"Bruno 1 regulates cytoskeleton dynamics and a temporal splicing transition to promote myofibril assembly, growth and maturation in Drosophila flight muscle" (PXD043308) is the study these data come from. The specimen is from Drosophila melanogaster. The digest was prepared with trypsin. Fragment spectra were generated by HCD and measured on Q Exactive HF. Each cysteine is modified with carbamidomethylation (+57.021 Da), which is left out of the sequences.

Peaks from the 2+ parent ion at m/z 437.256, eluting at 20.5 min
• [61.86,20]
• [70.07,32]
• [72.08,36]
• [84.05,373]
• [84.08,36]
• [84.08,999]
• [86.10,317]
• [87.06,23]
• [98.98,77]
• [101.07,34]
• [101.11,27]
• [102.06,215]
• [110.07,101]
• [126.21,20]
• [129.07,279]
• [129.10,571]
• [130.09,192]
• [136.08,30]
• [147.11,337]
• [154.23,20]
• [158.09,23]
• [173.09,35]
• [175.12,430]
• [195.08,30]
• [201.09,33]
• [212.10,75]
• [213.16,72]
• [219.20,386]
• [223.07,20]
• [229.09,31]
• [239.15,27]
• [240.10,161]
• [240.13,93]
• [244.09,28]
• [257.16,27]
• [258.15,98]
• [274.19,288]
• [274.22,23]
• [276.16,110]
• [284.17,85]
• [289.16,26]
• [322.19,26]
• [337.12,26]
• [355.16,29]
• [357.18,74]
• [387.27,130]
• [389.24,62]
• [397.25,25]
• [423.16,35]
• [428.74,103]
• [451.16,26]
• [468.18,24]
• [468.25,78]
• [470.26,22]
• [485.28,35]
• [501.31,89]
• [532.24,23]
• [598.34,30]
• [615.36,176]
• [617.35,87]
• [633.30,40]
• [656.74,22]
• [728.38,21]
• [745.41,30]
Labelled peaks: 147.11 y1+ +K, 276.16 y2+ +E, 389.24 y3+ +L, 617.35 y5+ +DI, 745.41 y6+ +Q, 257.16 b2+ +KQ, 485.28 b4+ +DI, 129.10 y1-H2O+, 130.09 y1-NH3+, 258.15 y2-H2O+, 728.38 y6-NH3+, 239.15 b2-H2O+, 240.13 b2-NH3+, 355.16 b3-NH3+, 468.25 b4-NH3+, 101.11 a1+, 428.74 precursor-NH3++, 357.18 int QDI, 470.26 int QDIL, 84.05 imm E-H2O, 84.08 imm K-NH3, 86.10 imm L/I, 101.07 imm Q, 102.06 imm E
Likeliest peptide: KQDILEK - firm
Modifications: none
Chemical formula: C38H68N10O13
Calculated mass: 872.4967 Da
Matched intensity: 56%
Bond coverage: 5 of 6
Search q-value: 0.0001